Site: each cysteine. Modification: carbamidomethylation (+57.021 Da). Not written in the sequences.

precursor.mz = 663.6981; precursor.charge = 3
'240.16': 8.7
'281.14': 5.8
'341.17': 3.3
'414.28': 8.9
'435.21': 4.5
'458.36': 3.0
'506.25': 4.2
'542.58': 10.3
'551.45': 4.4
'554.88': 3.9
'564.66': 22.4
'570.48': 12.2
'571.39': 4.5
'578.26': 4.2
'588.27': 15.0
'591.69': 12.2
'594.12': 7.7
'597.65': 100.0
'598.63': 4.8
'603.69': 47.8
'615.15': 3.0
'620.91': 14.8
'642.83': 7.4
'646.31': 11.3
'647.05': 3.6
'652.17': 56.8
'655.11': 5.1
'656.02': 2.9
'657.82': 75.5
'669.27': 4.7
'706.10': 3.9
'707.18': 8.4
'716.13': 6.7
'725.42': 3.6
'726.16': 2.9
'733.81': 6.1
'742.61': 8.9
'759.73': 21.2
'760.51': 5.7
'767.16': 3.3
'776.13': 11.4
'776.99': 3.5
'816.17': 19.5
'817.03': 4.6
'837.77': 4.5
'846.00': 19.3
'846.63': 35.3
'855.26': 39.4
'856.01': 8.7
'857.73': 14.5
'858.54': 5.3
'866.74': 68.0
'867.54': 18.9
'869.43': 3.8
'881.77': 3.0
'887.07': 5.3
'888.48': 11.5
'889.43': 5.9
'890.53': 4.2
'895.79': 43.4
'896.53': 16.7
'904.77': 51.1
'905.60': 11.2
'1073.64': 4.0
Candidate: EKTISKTKGQPREPQVY
Probability: 0.99
Next best: none
Modifications: none
Chemical formula: C87H145N25O28
Calculated monoisotopic mass: 1988.0691 Da
Mass error: +1.7 ppm
Bond coverage: 11 of 16
Precursor neutral mass: 1988.072 Da
Specificity: one end was not made by the enzyme
Annotated peaks: 281.14 y2 +VY; 506.25 y4 +PQ; 888.48 y7 +PRE; 1073.64 y9 +GQ; 652.17 y11 2+ +TK; 716.13 y12 2+ +K; 759.73 y13 2+ +S; 816.17 y14 2+ +I; 866.74 y15 2+ +T; 620.91 y16 3+ +K; 551.45 b10 2+; 742.61 b13 2+ +PRE; 855.26 b15 2+ +PQ; 570.48 b15 3+; 904.77 b16 2+ +V; 603.69 b16 3+; 240.16 b2-H2O; 341.17 b3-H2O; 542.58 b10-H2O 2+; 846.00 b15-H2O 2+; 895.79 b16-H2O 2+; 657.82 precursor-H2O 3+; 889.43 y7 isotope

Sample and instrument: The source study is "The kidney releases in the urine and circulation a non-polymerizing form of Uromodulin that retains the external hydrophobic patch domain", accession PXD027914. The sample comes from Homo sapiens. Sample details: method: Orbitrap Fusion Lumos, chymotrypsin digest, CID. Peptides were produced with chymotrypsin as the protease. Fragmentation type: CID. MS2 resolution: low (0.5 m/z tolerance).